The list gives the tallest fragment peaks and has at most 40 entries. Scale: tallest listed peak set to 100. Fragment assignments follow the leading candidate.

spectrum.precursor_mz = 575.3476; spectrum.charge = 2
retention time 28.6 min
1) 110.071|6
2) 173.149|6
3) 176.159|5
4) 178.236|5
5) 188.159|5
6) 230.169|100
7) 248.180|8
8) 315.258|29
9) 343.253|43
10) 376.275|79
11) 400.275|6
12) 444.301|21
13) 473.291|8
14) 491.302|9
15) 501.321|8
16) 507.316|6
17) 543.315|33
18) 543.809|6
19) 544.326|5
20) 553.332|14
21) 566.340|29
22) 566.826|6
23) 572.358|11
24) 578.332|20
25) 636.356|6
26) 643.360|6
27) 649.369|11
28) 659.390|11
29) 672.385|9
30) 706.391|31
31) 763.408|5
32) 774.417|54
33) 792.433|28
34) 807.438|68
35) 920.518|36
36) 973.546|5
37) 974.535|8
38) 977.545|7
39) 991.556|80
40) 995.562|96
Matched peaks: 376.275: y1, 491.302: y2, 578.332: y3, 649.369: y4, 706.391: y5, 807.438: y6, 343.253: b1, 444.301: b2, 501.321: b3, 572.358: b4, 659.390: b5, 774.417: b6, 473.291: y2-H2O, 315.258: a1, 566.340: prec-H2O(2+), 230.169: whole tag
Ranking:
1) (tmt)-LTGASDK(tmt) (confidence 0.99)
Bonds covered: 6 of 6 | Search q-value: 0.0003 | Organism: Felis catus | Stretches of unproven order: none

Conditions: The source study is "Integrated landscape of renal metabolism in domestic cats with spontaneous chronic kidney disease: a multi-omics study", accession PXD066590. Biological source: Felis catus. Recorded for this sample: material: kidney cortex. Digestion was done with trypsin. Acquisition instrument: Orbitrap Fusion Lumos.